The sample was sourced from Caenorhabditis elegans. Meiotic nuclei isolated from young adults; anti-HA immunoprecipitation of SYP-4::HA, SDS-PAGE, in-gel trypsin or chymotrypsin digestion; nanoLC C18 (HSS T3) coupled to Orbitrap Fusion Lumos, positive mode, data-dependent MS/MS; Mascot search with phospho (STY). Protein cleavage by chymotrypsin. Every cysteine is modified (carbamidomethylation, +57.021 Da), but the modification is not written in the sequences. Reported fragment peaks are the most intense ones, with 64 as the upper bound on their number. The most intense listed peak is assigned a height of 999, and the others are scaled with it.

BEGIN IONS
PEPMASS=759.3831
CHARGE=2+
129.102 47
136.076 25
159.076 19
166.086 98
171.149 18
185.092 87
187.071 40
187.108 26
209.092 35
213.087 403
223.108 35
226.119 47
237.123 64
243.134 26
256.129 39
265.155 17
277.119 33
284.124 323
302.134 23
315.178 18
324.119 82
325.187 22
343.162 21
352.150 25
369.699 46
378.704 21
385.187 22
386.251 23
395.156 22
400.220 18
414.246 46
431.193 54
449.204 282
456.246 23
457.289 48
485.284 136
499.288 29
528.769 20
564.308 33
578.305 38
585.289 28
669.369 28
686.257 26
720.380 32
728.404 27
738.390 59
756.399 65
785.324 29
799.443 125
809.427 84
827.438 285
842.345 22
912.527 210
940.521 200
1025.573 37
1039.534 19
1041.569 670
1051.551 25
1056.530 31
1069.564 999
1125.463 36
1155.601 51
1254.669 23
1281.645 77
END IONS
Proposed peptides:
  SRAVAPSSALEPDAF	99%
Elemental formula: C66H104N18O23 | Theoretical neutral mass: 1516.7522 Da | Precursor error: -0.3 ppm | Matched intensity: 84% | Order not shown by the fragments: S1-A3, P6-S7
Fragment matches:
y1	166.09
y2	237.12
y3	352.15
y4	449.20
b3	315.18
b4	414.25
b5	485.28
b7	669.37
b8	756.40
b8^2	378.70
b9	827.44
b10	940.52
b11	1069.56
b13	1281.65
y4-H2O	431.19
b8-H2O	738.39
b8-H2O^2	369.70
b9-H2O	809.43
b11-H2O	1051.55
a4	386.25
a5	457.29
a8	728.40
a9	799.44
a10	912.53
a11	1041.57
int SA	159.08
int PS	185.09
int DA	187.07
int PD	213.09
int LE	243.13
int APS	256.13
int PDA	284.12
int APSS	343.16
int PSSAL	456.25
int PSSALE	585.29